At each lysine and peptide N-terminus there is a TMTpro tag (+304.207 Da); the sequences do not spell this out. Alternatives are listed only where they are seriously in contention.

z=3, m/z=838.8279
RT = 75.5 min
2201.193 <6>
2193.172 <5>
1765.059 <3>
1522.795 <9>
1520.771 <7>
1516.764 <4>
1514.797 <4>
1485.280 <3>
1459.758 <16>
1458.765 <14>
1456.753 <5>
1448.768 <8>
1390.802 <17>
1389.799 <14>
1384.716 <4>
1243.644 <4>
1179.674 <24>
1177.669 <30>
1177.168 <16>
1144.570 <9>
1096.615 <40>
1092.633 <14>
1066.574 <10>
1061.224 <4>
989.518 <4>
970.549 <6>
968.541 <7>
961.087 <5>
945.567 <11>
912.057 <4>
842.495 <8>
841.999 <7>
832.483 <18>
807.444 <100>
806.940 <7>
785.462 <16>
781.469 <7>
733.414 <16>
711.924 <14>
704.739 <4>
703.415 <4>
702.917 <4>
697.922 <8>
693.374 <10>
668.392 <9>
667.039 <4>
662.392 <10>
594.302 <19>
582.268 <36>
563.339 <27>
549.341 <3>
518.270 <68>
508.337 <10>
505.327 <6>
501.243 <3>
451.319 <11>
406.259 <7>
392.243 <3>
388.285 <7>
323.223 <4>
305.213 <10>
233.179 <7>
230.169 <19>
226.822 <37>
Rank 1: SSDVKPTVFLVD(-18.01)GAGK (probable)
Matched intensity: 30% | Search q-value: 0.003 | Protein: DNA-directed RNA polymerase subunit beta' (rpoC, Q6MJ10) | Location: 1052-1067 | Protein's organism: Bdellovibrio bacteriovorus | Order not fixed by the main ion series: S2-D3, P6-T7, D12-A14
Fragment assignments: whole tag at 305.213, b1 at 392.243, y1 at 451.319, y2 at 508.337, b5²⁺ at 563.339, b3 at 594.302, b7²⁺ at 662.392, b4 at 693.374, b8-H2O²⁺ at 702.917, b8-NH3²⁺ at 703.415, b8²⁺ at 711.924, y5 at 733.414, b9²⁺ at 785.462, y6 at 832.483, b10²⁺ at 841.999, b10²⁺ isotope at 842.495, y7 at 945.567, y13²⁺ at 961.087, y8 at 1092.633, y11 at 1389.799, y11 isotope at 1390.802

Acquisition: The digest was prepared with trypsin. The instrument in this experiment was Orbitrap Fusion Lumos.